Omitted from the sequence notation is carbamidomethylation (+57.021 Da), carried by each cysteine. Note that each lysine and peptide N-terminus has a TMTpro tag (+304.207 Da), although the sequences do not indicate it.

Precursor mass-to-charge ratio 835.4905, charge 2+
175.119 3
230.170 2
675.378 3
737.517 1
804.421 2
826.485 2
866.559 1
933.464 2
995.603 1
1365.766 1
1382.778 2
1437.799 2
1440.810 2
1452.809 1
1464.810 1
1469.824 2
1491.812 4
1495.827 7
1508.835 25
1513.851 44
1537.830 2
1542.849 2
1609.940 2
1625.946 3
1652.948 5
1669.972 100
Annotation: [(175.119, "y1 +R"), (675.378, "y6"), (804.421, "y7 +E"), (933.464, "y8 +E"), (737.517, "b1 +K"), (866.559, "b2 +E"), (995.603, "b3 +E"), (1382.778, "b7"), (826.485, "precursor-H2O^2+"), (1669.972, "precursor")]
Match: KEEQTGTLR
Conf.: 0.90
Formula: C59[13C]14H126N16[15N]4O23
Theoretical neutral mass: 1668.9656 Da
Precursor mass error: +0.5 ppm
Explained intensity: 52%
Cleavages seen: 5 of 8
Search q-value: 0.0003
Precursor neutral mass: 1668.966 Da

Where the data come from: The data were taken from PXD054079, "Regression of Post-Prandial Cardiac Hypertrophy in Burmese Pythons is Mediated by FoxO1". organism=Python bivittatus. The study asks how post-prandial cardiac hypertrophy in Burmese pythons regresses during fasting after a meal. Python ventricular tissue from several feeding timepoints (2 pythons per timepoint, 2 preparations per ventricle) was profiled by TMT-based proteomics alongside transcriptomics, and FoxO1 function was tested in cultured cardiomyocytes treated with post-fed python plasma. Sample details: material: heart ventricle tissue; mixed: pooled feeding timepoints (TMT multiplex). Digestion enzyme: trypsin. Data acquired on Q Exactive HF-X. Fragment m/z values are singly charged equivalents where a charge could be assigned, and as recorded otherwise.